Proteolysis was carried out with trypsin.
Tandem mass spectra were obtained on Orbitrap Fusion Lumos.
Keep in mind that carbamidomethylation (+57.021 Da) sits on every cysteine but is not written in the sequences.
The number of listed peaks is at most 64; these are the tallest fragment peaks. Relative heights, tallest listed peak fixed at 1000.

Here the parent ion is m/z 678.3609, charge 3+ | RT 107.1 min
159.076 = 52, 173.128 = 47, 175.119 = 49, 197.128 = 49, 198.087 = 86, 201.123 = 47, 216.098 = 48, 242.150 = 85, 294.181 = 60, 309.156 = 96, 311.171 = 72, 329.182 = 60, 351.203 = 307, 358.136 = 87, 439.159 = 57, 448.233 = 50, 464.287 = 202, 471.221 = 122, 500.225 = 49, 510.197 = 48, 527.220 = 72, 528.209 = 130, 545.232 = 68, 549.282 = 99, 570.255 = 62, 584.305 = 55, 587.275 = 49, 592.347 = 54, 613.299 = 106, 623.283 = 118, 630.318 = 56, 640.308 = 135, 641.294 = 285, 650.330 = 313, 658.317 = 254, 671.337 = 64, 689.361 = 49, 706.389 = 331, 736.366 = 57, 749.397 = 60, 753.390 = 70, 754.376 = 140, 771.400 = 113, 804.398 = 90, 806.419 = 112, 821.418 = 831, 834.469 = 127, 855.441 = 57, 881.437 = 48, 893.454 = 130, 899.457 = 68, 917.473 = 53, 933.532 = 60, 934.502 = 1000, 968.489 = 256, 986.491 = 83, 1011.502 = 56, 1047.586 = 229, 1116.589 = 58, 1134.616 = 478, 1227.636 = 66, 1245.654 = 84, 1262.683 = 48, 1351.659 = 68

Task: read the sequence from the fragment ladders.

The precursor at m/z 678.3609 with charge 3+ has a neutral mass of 2032.061 Da.

y fragments, read from the C-terminus, starting with one water and one proton (19.018):
y2 294.181: +275.163 = a gap that could be F + K
y3 351.203: +57.022 = G
y4 464.287: +113.084 = L/I
y5 592.347: +128.060 = Q
y6 706.389: +114.042 = N
y7 821.418: +115.029 = D
y8 934.502: +113.084 = L/I
y9 1047.586: +113.084 = L/I
y10 1134.616: +87.030 = S
y11 1262.683: +128.067 = Q
Mass difference, last y ion to MH+: 770.39 = an unresolved gap

The b ladder begins at 1.007 (a proton) and is read from the N-terminus:
b2 159.076: +158.069 = a gap that could be A + S, or G + T
b3 216.098: +57.022 = G
b? 545.232: +329.134 = an unresolved gap
b? 658.317: +113.085 = L/I
b? 771.400: +113.083 = L/I
b? 899.457: +128.057 = Q
b? 986.491: +87.034 = S

So far the sequence reads (158.069 Da)G(329.134 Da)LLQSLLDNQLG(275.163 Da), with masses in place of the unread parts. L stands for leucine or isoleucine, which have the same mass.

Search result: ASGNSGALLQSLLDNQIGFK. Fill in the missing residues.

158.069: AS, 158.069 by calculation
329.134: NSGA, 329.134 by calculation
275.163: FK, 275.163 by calculation
The peptide's calculated mass is 2032.059 Da.

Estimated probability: 0.99
Peak identities: 934.50 y_8; 821.42 y_7; 1134.62 y_10; 706.39 y_6; 351.20 y_3; 641.29 b_8-NH3; 968.49 b_11-H2O; 658.32 b_8; 1047.59 y_9; 464.29 y_4; 754.38 b_9-NH3; 640.31 b_8-H2O; 528.21 b_7-NH3; 471.22 LDNQ internal; 771.40 b_9; 804.40 y_7-NH3; 358.14 DNQ internal; 198.09 b_3-H2O; 242.15 LQ internal; 1245.65 y_11-NH3; 986.49 b_11; 527.22 b_7-H2O; 311.17 LQS-H2O internal; 753.39 b_9-H2O; 545.23 b_7; 899.46 b_10; 329.18 LQS internal; 294.18 y_2; 630.32 a_8; 592.35 y_5; 917.47 y_8-NH3; 159.08 b_2; 689.36 y_6-NH3; 216.10 b_3; 1262.68 y_11; 173.13 SL-CO internal; 201.12 SL internal
Probable second peptide in the scan: LTTPTYGDLNHLVSATMSGVTTCLR (4+), giving 175.12 y_1; 448.23 y_3; 549.28 y_4; 650.33 y_5; 749.40 y_6; 806.42 y_7; 893.45 y_8